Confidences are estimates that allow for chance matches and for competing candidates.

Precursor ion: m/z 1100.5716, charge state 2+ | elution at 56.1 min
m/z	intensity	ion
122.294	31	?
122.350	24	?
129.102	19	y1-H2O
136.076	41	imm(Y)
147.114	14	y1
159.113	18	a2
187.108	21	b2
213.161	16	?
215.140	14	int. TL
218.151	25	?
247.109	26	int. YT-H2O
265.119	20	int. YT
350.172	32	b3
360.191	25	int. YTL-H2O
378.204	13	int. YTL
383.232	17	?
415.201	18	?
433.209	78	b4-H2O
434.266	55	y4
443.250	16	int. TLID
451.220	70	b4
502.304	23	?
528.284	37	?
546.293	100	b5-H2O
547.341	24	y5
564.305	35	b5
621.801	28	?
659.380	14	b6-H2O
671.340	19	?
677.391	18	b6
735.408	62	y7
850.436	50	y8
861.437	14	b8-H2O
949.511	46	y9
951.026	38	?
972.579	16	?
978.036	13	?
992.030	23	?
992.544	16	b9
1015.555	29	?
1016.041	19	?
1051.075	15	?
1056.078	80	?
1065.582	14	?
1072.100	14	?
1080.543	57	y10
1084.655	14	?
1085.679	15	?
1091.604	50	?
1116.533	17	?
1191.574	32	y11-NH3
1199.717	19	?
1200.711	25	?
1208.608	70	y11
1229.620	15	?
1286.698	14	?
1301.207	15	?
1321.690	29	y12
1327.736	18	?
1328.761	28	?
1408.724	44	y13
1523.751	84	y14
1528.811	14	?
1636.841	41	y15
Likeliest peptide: SVYTLIDSIQMVDGMISTVK
Est. probability: 0.99
Mass error: +5.4 ppm; Share of listed intensity explained: 62%; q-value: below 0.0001

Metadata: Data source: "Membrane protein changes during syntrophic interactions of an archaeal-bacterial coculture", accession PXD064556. The study covers Nitratidesulfovibrio vulgaris str. Hildenborough and Methanococcus maripaludis S2. Conditions of this sample: treatment: monoculture; material: whole cells; medium: CCMA medium, anaerobic, 37 °C; time: stationary phase. The peptides result from digestion with trypsin. The fragmentation method was HCD, and the measurements were made on Orbitrap Exploris 480.